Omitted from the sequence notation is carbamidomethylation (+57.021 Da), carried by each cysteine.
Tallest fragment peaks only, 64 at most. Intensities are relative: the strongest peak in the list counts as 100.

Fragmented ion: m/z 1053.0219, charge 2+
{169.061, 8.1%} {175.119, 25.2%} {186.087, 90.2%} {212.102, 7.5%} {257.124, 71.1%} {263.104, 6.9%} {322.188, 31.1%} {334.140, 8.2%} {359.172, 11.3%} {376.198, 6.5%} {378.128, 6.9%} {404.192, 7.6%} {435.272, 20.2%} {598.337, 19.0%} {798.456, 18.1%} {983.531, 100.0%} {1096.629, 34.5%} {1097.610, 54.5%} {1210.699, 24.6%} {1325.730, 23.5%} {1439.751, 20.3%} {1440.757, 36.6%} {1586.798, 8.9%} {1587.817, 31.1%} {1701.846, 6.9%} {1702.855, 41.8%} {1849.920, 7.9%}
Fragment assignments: b2-NH3 169.061 | y1 175.119 | b2 186.087 | b3 257.124 | internal-FD 263.104 | y2 322.188 | internal-AFD 334.140 | a4 376.198 | internal-DFD 378.128 | b4 404.192 | y3 435.272 | y4 598.337 | y6 798.456 | y8 983.531 | y12 1439.751 | y14 1701.846
Potential peptides:
#1 ANAFDFDDLIGQTVYLFR 99%
Chemical formula: C98H141N23O29
Calculated mass: 2104.0266 Da
Mass error: +1.3 ppm

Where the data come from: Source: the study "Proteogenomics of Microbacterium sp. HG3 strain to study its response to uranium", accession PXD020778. Organism of origin: Microbacterium sp. Sample details: strain: HG3. The protein sample was treated with trypsin for digestion. Source instrument: Q Exactive HF.